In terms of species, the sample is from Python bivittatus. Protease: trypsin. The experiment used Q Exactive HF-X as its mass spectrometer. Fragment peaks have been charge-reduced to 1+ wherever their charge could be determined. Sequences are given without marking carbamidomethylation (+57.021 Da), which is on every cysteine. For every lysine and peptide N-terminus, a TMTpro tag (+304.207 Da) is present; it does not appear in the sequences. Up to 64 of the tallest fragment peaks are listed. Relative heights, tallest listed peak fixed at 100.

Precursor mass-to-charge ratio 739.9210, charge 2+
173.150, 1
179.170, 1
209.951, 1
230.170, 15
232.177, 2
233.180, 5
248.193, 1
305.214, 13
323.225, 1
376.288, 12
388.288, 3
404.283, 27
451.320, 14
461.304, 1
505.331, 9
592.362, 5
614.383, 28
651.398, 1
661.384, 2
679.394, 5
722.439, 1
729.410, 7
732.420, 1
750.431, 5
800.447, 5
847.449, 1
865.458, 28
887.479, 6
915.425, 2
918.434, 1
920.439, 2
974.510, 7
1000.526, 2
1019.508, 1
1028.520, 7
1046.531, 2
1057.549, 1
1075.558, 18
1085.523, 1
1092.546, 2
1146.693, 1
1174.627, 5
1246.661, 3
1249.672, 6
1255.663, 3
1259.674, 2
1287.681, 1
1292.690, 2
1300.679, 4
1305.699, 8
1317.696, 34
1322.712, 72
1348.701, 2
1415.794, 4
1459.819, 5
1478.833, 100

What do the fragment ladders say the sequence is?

From precursor m/z 739.9210 and charge 2+, the neutral mass comes to 1477.827 Da.

The y ladder begins at 19.018 (water plus a proton) and is read from the C-terminus:
y1 451.320: +432.302 = K(+304.21)
y2 614.383: +163.063 = Y
y3 729.410: +115.027 = D
y4 800.447: +71.037 = A
y5 887.479: +87.032 = S
y6 974.510: +87.031 = S
y7 1075.558: +101.048 = T
From the end of the y ladder to the whole peptide (MH+): 403.28 = V with the terminal +304.21

b series, N-terminal residue first, counted from a proton (1.007):
b1 404.283: +403.276 = V with the terminal +304.21
b2 505.331: +101.048 = T
b3 592.362: +87.031 = S
b4 679.394: +87.032 = S
b5 750.431: +71.037 = A
b6 865.458: +115.027 = D
b7 1028.520: +163.062 = Y
End of the b ladder to MH+ - H2O: 432.30 = K(+304.21)

The matching peptide is VTSSADYK; 1477.827 Da is its calculated mass.

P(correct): 99%
Explained peaks:
| m/z | ion |
|---|---|
| 305.214 | tag ion |
| 376.288 | a1 |
| 404.283 | b1 |
| 451.320 | y1 |
| 505.331 | b2 |
| 592.362 | b3 |
| 614.383 | y2 |
| 651.398 | a4 |
| 661.384 | b4-H2O |
| 679.394 | b4 |
| 722.439 | a5 |
| 729.410 | y3 |
| 732.420 | b5-H2O |
| 750.431 | b5 |
| 800.447 | y4 |
| 847.449 | b6-H2O |
| 865.458 | b6 |
| 887.479 | y5 |
| 974.510 | y6 |
| 1000.526 | a7 |
| 1028.520 | b7 |
| 1057.549 | y7-H2O |
| 1075.558 | y7 |
| 1478.833 | precursor |